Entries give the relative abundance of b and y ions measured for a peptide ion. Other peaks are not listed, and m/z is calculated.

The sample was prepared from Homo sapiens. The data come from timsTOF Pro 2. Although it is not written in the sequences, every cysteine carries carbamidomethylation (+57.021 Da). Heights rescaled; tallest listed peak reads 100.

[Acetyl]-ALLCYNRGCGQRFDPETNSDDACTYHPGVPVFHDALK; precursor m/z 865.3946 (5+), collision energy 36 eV
227.139 61 b2
331.234 36 y3
340.223 48 b3
365.698 84 y6(2+)
446.261 41 y4
463.758 33 y8(2+)
467.234 65 b7(2+)
575.760 84 b9(2+)
583.320 66 y5
590.330 49 y11(2+)
604.271 33 b10(2+)
658.859 43 y12(2+)
730.388 5 y6
790.915 53 y14(2+)
829.457 39 y7
870.930 58 y15(2+)
877.398 61 b14(2+)
906.448 100 y16(2+)
925.925 63 b15(2+)
926.509 64 y8
933.461 25 b7
963.962 45 y17(2+)
990.446 42 b16(2+)
990.483 55 b8
1021.475 43 y18(2+)
1040.970 50 b17(2+)
1064.991 76 y19(2+)
1082.599 25 y10
1097.991 50 b18(2+)
1122.013 56 y20(2+)
1172.537 52 y21(2+)
1179.652 32 y11
1256.534 36 b21(2+)
1504.124 40 b25(2+)

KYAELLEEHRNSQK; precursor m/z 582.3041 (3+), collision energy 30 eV
292.166 35 b2
385.207 81 y6(2+)
449.728 53 y7(2+)
476.246 24 y4
492.245 35 b4
605.329 65 b5
627.333 54 y10(2+)
632.347 37 y5
691.855 100 y11(2+)
692.354 84 b11(2+)
718.413 69 b6
727.373 67 y12(2+)
769.406 31 y6
799.900 51 b13(2+)
808.905 73 y13(2+)
898.449 44 y7
1027.492 46 y8
1470.734 21 b12

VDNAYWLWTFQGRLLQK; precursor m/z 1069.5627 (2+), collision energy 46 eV
275.171 37 y2
388.255 64 y3
400.183 100 b4
563.246 57 b5
657.441 40 y5
714.462 76 y6
749.325 65 b6
842.521 47 y7
862.409 19 b7
989.589 31 y8
1048.489 26 b8
1090.637 27 y9
1276.716 48 y10
1389.800 12 y11
1424.663 16 b11
1481.685 5 b12

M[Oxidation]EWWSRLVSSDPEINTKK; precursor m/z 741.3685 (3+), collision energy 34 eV
376.255 33 y3
415.243 100 y7(2+)
446.692 35 b6(2+)
463.165 42 b3
472.756 46 y8(2+)
490.298 31 y4
503.234 48 b7(2+)
516.272 15 y9(2+)
552.768 56 b8(2+)
559.788 46 y10(2+)
596.284 45 b9(2+)
603.382 24 y5
697.314 44 b11(2+)
732.425 38 y6
743.915 34 y13(2+)
787.431 38 y14(2+)
829.478 70 y7
880.471 43 y15(2+)
892.377 35 b6
944.505 24 y8
973.510 65 y16(2+)
1005.461 25 b7
1031.537 35 y9
1038.031 27 y17(2+)
1104.530 33 b8
1118.569 34 y10
1217.637 25 y11
1393.620 17 b11

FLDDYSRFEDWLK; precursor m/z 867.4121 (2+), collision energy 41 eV
446.276 95 y3
561.303 76 y4
1080.547 100 y8
1173.521 66 b9
1243.611 70 y9
1288.548 44 b10
1473.664 11 y11
1474.627 47 b11
1587.711 68 b12